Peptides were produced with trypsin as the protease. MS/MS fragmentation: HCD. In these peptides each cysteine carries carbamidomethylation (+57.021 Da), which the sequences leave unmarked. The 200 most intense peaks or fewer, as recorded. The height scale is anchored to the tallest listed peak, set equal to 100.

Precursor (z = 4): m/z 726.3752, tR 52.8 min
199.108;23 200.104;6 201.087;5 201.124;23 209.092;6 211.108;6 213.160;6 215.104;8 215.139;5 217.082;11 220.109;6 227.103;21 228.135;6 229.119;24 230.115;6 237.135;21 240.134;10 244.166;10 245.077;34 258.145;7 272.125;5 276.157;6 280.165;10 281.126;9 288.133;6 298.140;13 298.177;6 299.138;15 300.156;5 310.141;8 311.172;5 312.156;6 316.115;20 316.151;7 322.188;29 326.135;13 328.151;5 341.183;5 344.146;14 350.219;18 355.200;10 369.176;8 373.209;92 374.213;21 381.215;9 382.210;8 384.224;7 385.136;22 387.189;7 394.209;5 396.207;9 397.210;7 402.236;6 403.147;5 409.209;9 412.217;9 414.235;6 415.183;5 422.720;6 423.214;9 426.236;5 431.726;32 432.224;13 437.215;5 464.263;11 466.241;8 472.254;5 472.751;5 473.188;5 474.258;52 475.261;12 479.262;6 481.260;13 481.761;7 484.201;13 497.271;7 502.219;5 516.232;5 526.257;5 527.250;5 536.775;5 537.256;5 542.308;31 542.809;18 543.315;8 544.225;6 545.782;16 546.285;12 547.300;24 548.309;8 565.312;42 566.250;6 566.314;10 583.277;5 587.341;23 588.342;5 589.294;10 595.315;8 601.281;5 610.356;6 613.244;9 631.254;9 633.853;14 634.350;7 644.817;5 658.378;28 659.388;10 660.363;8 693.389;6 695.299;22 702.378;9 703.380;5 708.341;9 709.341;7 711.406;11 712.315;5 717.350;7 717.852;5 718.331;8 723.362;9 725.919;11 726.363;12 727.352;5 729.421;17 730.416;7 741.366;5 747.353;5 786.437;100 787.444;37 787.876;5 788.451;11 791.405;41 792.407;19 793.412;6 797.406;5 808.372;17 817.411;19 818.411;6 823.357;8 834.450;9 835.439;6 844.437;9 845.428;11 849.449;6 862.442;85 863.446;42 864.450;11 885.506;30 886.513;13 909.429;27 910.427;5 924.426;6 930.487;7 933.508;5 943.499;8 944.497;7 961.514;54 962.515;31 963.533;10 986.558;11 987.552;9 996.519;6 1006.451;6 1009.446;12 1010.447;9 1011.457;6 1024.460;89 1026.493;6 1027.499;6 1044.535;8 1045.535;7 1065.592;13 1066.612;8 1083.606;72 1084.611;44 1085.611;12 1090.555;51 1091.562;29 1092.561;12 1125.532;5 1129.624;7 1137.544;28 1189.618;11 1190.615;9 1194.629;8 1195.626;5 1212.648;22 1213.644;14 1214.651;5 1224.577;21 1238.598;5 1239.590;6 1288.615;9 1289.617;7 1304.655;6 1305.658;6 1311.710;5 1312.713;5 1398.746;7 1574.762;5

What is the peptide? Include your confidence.
VHLNTPEAVEVDEASVEPTVGAAITPEK
Confidence: firm

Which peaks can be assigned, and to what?
| m/z | ion |
|---|---|
| 276.157 | y2 |
| 373.209 | y3 |
| 474.258 | y4 |
| 587.341 | y5 |
| 658.378 | y6 |
| 729.421 | y7 |
| 786.437 | y8 |
| 885.506 | y9 |
| 986.558 | y10 |
| 1083.606 | y11 |
| 542.308 | y11^2+ |
| 1212.648 | y12 |
| 1311.710 | y13 |
| 1398.746 | y14 |
| 237.135 | b2 |
| 350.219 | b3 |
| 464.263 | b4 |
| 565.312 | b5 |
| 791.405 | b7 |
| 396.207 | b7^2+ |
| 862.442 | b8 |
| 431.726 | b8^2+ |
| 961.514 | b9 |
| 481.260 | b9^2+ |
| 1090.555 | b10 |
| 545.782 | b10^2+ |
| 1189.618 | b11 |
| 595.315 | b11^2+ |
| 1304.655 | b12 |
| 717.350 | b13^2+ |
| 258.145 | y2-18 |
| 355.200 | y3-18 |
| 229.119 | y4-17^2+ |
| 711.406 | y7-18 |
| 1065.592 | y11-18 |
| 1194.629 | y12-18 |
| 547.300 | b5-18 |
| 844.437 | b8-18 |
| 422.720 | b8-18^2+ |
| 423.214 | b8-17^2+ |
| 943.499 | b9-18 |
| 472.254 | b9-18^2+ |
| 536.775 | b10-18^2+ |
| 708.341 | b13-18^2+ |
| 787.876 | b15-17^2+ |
| 834.450 | a8 |
| 199.108 | internal-TP |
| 200.104 | internal-GAA |
| 201.087 | internal-EA |
| 201.124 | internal-TV |
| 209.092 | internal-PE-18 |
| 215.104 | internal-VD |
| 215.139 | internal-IT |
| 217.082 | internal-DE-28 |
| 227.103 | internal-PE |
| 228.135 | internal-LN |
| 245.077 | internal-DE |
| 280.165 | internal-PTV-18 |
| 298.140 | internal-PEA |
| 298.177 | internal-PTV |
| 300.156 | internal-EAV |
| 310.141 | internal-TPE-18 |
| 316.115 | internal-DEA |
| 316.151 | internal-SVE |
| 326.135 | internal-EVD-18 |
| 328.151 | internal-TPE |
| 344.146 | internal-EVD |
| 387.189 | internal-EASV |
| 397.210 | internal-PEAV |
| 403.147 | internal-DEAS |
| 415.183 | internal-VDEA |
| 426.236 | internal-LNTP |
| 466.241 | internal-HLNT |
| 473.188 | internal-EVDE |
| 497.271 | internal-PTVGAA |
| 374.213 | y3 M+1 |
| 432.224 | b8^2+ M+1 |
| 472.751 | b9-18^2+ M+1 |
| 475.261 | y4 M+1 |
| 481.761 | b9^2+ M+1 |
| 542.809 | y11^2+ M+1 |
| 543.315 | y11^2+ M+2 |
| 546.285 | b10^2+ M+1 |
| 548.309 | b5-18 M+1 |
| 566.314 | b5 M+1 |
| 588.342 | y5 M+1 |
| 717.852 | b13^2+ M+1 |
| 787.444 | y8 M+1 |
| 788.451 | y8 M+2 |
| 792.407 | b7 M+1 |
| 793.412 | b7 M+2 |
| 863.446 | b8 M+1 |
| 864.450 | b8 M+2 |
| 886.513 | y9 M+1 |
| 944.497 | b9-18 M+1 |
| 962.515 | b9 M+1 |
| 1084.611 | y11 M+1 |
| 1085.611 | y11 M+2 |
| 1091.562 | b10 M+1 |
| 1092.561 | b10 M+2 |
| 1190.615 | b11 M+1 |
| 1195.626 | y12-18 M+1 |
| 1213.644 | y12 M+1 |
| 1214.651 | y12 M+2 |
| 1305.658 | b12 M+1 |
| 1312.713 | y13 M+1 |